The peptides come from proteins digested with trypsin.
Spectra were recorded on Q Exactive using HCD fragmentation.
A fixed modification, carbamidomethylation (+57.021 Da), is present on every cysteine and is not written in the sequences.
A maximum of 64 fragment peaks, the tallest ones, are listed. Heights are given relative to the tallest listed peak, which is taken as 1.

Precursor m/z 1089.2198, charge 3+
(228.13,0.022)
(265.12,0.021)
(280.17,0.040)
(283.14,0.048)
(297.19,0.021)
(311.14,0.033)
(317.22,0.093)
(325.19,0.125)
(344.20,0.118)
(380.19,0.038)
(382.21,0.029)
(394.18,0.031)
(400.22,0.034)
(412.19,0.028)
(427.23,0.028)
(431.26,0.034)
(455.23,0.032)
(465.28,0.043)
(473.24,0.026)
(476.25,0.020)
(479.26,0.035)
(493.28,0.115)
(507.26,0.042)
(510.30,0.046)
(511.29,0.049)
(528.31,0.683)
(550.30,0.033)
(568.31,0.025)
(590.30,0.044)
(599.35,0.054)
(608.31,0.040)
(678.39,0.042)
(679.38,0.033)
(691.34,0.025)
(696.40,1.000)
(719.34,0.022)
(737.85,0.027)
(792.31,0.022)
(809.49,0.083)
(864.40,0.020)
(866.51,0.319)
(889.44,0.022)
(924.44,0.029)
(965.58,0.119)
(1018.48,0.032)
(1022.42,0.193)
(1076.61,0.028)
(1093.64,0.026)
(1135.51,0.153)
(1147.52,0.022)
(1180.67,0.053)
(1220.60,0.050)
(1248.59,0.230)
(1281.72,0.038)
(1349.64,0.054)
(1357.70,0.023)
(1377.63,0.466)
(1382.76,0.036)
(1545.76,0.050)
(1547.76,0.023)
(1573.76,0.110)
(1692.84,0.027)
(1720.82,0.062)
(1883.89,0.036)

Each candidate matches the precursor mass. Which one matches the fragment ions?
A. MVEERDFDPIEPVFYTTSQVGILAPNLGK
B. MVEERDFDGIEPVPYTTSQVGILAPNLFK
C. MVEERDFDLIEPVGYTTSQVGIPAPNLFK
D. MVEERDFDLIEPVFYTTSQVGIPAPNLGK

D fits best. Matches (b and y ions) = 5 for A, 2 for B, 7 for C and 20 for D.

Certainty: 99%
Fragment matches:
m/z 696.40: y(7)
m/z 528.31: y(5)
m/z 1377.63: b(11)
m/z 866.51: y(9)
m/z 1248.59: b(10)
m/z 1022.42: b(8)
m/z 1135.51: b(9)
m/z 325.19: int PNL
m/z 965.58: y(10)
m/z 344.20: int PVF
m/z 493.28: int PAPNL
m/z 1573.76: b(13)
m/z 317.22: y(3)
m/z 809.49: y(8)
m/z 1720.82: b(14)
m/z 1349.64: a(11)
m/z 599.35: y(6)
m/z 1180.67: y(12)
m/z 1220.60: a(10)
m/z 1545.76: a(13)
m/z 511.29: y(5)-NH3
m/z 283.14: int FY-CO
m/z 507.26: int PVFY
m/z 608.31: int PVFYT
m/z 380.19: int PAPN
m/z 1281.72: y(13)
m/z 1883.89: b(15)
m/z 1382.76: y(14)
m/z 431.26: y(4)
m/z 311.14: int FY
m/z 550.30: int PAPNLG
m/z 679.38: y(7)-NH3
m/z 394.18: int FYT-H2O
m/z 382.21: int PNLG
m/z 412.19: int FYT
m/z 1076.61: y(11)-NH3
m/z 737.85: b(12)²⁺
m/z 1093.64: y(11)
m/z 473.24: int EPVF
m/z 228.13: int QV
m/z 265.12: int YT